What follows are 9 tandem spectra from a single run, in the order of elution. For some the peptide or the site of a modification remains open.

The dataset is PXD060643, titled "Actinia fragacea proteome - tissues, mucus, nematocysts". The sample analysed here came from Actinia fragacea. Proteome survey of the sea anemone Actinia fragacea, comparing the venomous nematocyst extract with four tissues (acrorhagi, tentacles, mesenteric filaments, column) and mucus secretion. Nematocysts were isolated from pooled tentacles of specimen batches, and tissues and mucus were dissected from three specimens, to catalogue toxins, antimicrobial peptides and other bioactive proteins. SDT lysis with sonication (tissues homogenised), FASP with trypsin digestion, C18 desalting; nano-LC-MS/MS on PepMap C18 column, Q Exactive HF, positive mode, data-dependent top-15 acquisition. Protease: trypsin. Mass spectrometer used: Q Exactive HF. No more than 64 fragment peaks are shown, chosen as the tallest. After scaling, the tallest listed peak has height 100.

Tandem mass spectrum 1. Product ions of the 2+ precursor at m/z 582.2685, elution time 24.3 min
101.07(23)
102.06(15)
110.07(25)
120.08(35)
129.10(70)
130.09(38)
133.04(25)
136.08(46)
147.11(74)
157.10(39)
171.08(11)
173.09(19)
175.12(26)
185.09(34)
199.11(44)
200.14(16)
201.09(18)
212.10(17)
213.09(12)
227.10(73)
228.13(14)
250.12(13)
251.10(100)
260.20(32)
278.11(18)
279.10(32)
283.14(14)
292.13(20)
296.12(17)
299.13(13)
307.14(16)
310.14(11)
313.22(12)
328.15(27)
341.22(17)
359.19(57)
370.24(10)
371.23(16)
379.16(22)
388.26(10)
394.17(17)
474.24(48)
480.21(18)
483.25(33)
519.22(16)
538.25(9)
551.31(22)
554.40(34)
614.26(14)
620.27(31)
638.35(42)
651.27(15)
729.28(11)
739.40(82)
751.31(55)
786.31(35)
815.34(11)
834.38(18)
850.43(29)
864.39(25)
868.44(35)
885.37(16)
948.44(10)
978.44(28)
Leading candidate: SPNIMTC(cam)PDK via the M+1 peak [99%]
From protein: Uncharacterized protein LOC116292758 (LOC116292758, A0A6P8HTF7)
Location: 3227-3236
Fragment matches: 147.11 -> y1; 129.10 -> y1-H2O; 359.19 -> y3; 751.31 -> y6; 157.10 -> a2; 130.09 -> y1-NH3; 185.09 -> b2; 620.27 -> y5; 978.44 -> y8; 864.39 -> y7; 133.04 -> C(cam) immonium; 519.22 -> y4; 299.13 -> b3; 538.25 -> y9^2

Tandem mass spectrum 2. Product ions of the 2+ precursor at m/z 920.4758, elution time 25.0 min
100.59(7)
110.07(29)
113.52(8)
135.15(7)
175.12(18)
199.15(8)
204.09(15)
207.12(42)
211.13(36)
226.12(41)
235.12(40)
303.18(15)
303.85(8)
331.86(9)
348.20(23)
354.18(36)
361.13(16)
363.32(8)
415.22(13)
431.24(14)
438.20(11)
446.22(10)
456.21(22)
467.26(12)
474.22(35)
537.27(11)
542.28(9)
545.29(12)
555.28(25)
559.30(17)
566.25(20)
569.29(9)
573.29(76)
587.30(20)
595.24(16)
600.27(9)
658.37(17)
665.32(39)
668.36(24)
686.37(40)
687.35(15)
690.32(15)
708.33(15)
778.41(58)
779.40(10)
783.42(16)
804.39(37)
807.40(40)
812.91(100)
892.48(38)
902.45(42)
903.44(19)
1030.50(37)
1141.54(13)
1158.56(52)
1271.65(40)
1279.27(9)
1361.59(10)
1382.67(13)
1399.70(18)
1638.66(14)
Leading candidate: LTPQQLQQSQQQQQR via the M+1 peak [99%]
From protein: Splicing factor 3A subunit 2 (LOC116297326, A0A6P8HYF8)
Location: 214-228
Fragment matches: 812.91 -> y13^2; 1158.56 -> y9; 902.45 -> y7; 1271.65 -> y10; 1030.50 -> y8; 804.39 -> y13-NH3^2; 354.18 -> internal PQQ; 1399.70 -> y11; 175.12 -> y1; 559.30 -> y4; 303.18 -> y2; 687.35 -> y5; 431.24 -> y3; 1141.54 -> y9-NH3; 1382.67 -> y11-NH3; 467.26 -> internal PQQL; 542.28 -> y4-NH3

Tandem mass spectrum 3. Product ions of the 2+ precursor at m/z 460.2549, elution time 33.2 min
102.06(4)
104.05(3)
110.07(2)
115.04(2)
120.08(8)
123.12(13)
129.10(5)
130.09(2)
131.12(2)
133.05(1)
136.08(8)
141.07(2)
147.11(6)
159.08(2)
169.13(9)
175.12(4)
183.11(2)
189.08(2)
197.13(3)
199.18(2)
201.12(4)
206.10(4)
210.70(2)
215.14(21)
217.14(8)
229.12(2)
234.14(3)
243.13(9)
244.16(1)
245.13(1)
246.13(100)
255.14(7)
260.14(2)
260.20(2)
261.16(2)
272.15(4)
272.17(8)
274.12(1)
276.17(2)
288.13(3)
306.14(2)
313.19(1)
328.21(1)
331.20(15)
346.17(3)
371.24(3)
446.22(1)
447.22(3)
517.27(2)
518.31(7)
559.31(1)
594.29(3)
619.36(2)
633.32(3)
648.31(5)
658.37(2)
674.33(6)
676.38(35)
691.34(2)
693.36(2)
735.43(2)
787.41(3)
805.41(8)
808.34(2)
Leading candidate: LEGTFVPR via the M+1 peak [99%]
From protein: U1 small nuclear ribonucleoprotein A-like isoform X1 (LOC116308596, A0A6P8J5F7)
Location: 94-101
Fragment matches: 676.38 -> y6; 215.14 -> a2; 243.13 -> b2; 805.41 -> y7; 272.17 -> y2; 120.08 -> F immonium; 518.31 -> y4; 255.14 -> y2-NH3; 102.06 -> E immonium; 175.12 -> y1; 787.41 -> y7-H2O; 288.13 -> internal GTF-H2O; 371.24 -> y3; 619.36 -> y5; 658.37 -> y6-H2O; 306.14 -> internal GTF

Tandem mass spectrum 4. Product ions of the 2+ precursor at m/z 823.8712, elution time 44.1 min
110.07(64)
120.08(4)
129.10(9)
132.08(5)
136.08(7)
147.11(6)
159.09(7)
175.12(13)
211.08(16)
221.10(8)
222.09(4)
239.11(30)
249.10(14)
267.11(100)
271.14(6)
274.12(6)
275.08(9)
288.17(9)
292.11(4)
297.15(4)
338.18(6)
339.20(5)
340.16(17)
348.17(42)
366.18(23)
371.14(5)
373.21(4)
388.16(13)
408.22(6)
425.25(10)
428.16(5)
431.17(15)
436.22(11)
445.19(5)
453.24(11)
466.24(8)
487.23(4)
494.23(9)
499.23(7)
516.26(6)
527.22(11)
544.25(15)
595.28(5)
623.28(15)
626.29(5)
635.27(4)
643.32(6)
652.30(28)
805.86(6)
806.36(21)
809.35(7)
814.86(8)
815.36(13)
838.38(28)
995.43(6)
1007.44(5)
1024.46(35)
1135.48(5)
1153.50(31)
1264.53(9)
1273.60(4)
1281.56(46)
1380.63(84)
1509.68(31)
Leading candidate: no confident match

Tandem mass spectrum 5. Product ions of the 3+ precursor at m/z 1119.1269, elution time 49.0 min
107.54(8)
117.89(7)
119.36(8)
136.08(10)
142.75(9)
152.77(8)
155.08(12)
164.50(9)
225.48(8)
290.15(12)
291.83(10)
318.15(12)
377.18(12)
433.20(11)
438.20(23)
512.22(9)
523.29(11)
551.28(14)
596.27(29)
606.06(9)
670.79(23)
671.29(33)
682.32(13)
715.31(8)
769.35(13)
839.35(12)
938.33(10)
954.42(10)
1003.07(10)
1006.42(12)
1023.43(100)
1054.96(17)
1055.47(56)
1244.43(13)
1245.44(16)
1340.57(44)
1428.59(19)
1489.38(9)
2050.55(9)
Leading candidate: SSGC(cam)GNTYESSNPPGGEIMSPGYPSQDYGNDK via the M+3 peak [50%] or SSGC(cam)GNTYESSN(deam)PPGGEIMSPGYPSQDYGNDK via the M+2 peak [5%]
Fragment matches (best match): 1023.43 -> y9; 1055.47 -> y20^2 13C; 1340.57 -> y12; 671.29 -> y12^2 13C; 596.27 -> y5; 670.79 -> y12^2; 438.20 -> internal PPGGE; 1054.96 -> y20^2; 1245.44 -> b12 13C; 551.28 -> internal PPGGEI; 1244.43 -> b12; 155.08 -> internal PG; 318.15 -> internal PGY; 839.35 -> y7; 1006.42 -> y19^2; 433.20 -> y4; 938.33 -> b9-H2O; 136.08 -> Y immonium; 512.22 -> y9^2

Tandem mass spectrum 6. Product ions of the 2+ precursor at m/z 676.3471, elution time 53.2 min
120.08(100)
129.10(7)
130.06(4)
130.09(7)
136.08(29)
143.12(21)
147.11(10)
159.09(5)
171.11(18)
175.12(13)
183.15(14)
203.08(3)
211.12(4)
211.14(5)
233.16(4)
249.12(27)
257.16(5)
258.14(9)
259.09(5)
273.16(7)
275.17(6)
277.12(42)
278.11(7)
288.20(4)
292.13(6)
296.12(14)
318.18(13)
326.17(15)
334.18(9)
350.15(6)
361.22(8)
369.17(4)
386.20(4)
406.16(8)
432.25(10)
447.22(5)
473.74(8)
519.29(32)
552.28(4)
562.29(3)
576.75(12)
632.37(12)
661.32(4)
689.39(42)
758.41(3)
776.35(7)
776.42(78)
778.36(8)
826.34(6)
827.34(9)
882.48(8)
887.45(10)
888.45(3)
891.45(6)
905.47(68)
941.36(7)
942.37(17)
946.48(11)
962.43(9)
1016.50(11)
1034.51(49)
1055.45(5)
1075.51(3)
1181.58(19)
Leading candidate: no peptide assigned

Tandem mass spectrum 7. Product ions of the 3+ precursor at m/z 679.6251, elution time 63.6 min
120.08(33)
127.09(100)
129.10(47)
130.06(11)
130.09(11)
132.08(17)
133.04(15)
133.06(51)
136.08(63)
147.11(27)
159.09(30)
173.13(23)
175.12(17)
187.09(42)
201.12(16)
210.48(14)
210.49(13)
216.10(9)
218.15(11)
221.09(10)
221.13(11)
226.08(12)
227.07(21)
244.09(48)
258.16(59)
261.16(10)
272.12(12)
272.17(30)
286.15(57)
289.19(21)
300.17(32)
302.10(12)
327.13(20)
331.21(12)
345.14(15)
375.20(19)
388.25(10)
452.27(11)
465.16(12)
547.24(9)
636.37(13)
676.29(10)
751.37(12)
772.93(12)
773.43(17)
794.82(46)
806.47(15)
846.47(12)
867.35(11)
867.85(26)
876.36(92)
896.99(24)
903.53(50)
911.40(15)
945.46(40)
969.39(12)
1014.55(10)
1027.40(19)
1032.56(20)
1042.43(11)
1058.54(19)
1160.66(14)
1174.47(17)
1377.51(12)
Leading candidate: VWYGEDLFNTNEGDNGGK, carrying a sodium ion in place of a proton (+21.982 Da) at an undetermined site [90%]
From protein: Uncharacterized protein LOC116294986 (LOC116294986, A0A6P8HTI4)
Location: 160-177
Fragment matches: 876.36 -> y16^2; 136.08 -> Y immonium; 258.16 -> a2; 286.15 -> b2; 129.10 -> y1-H2O; 794.82 -> y15^2; 120.08 -> F immonium; 159.09 -> W immonium; 147.11 -> y1; 867.85 -> y16-NH3^2; 1027.40 -> y10; 375.20 -> y4; 1174.47 -> y11; 969.39 -> y17^2; 302.10 -> internal GED; 465.16 -> internal YGED; 867.35 -> y16-H2O^2; 130.09 -> y1-NH3; 261.16 -> y3; 547.24 -> y6

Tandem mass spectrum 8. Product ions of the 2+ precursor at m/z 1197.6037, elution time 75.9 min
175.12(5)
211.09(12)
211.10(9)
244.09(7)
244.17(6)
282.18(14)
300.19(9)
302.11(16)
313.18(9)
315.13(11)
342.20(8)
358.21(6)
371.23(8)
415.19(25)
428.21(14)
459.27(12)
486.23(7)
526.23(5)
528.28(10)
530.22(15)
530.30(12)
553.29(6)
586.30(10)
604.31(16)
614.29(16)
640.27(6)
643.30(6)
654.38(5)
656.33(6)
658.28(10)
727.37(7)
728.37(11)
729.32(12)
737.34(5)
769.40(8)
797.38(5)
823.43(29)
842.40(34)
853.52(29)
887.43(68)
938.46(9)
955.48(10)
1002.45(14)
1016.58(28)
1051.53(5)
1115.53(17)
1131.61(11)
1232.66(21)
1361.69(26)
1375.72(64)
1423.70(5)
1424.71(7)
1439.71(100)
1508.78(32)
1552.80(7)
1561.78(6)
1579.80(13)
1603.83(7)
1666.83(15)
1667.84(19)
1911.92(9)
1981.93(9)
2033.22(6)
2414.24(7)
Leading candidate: LAQDWLDIPQVLDPADM(ox)VNPK [75%]
Fragment matches: 1439.71 -> y13; 887.43 -> y8; 1375.72 -> b12-NH3; 842.40 -> b7; 823.43 -> y8-CH4SO; 415.19 -> internal DWL; 1667.84 -> y15; 1115.53 -> y10; 302.11 -> internal DW; 614.29 -> b5; 604.31 -> y5; 530.22 -> internal DWLD; 1002.45 -> y9; 428.21 -> b4; 315.13 -> internal AQD; 528.28 -> internal WLDI; 955.48 -> b8; 586.30 -> a5; 938.46 -> b8-NH3; 313.18 -> b3; 342.20 -> internal LDI; 1552.80 -> y14; 727.37 -> b6; 244.09 -> internal QD; 1603.83 -> y15-CH4SO; 358.21 -> y3; 553.29 -> internal PQVLD; 244.17 -> y2

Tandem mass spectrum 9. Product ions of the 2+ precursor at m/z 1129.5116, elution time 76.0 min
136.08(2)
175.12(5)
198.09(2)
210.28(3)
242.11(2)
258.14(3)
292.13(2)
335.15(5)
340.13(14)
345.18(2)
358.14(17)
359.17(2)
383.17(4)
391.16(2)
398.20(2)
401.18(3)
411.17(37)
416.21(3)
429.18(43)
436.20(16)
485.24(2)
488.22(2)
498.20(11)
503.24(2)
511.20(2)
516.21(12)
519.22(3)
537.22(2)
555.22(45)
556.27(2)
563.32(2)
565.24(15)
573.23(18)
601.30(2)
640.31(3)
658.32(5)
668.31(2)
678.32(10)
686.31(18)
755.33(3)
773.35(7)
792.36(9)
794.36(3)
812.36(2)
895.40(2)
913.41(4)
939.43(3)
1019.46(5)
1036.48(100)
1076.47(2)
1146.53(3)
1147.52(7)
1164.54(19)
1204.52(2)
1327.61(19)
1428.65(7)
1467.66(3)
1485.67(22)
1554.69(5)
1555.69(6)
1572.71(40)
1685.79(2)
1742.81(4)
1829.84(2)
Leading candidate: C(pyrocam)LTASGISGTYQPFNLETC(cam)R [70%]
Fragment matches: 1036.48 -> y8; 555.22 -> b6-H2O; 429.18 -> b4; 1572.71 -> y13; 411.17 -> b4-H2O; 1485.67 -> y12; 1164.54 -> y9; 1327.61 -> y10; 573.23 -> b6; 686.31 -> b7; 358.14 -> b3; 436.20 -> y3; 565.24 -> y4; 340.13 -> b3-H2O; 516.21 -> b5; 498.20 -> b5-H2O; 678.32 -> y5; 792.36 -> y6; 1147.52 -> y9-NH3; 1428.65 -> y11; 773.35 -> b8; 1555.69 -> y13-H2O 13C; 1019.46 -> y8-NH3; 1554.69 -> y13-H2O; 335.15 -> y2; 175.12 -> y1; 658.32 -> a7; 1742.81 -> y15; 913.41 -> b10-H2O; 401.18 -> a4; 258.14 -> internal SGI; 1146.53 -> y9-H2O; 939.43 -> y7; 1467.66 -> y12-H2O; 755.33 -> b8-H2O; 1685.79 -> y14; 668.31 -> b7-H2O; 1076.47 -> b11-H2O; 292.13 -> internal YQ; 345.18 -> internal SGIS; 1829.84 -> y16; 1204.52 -> b12-H2O; 359.17 -> internal PFN; 136.08 -> Y immonium; 488.22 -> a5; 812.36 -> b9-H2O; 601.30 -> internal PFNLE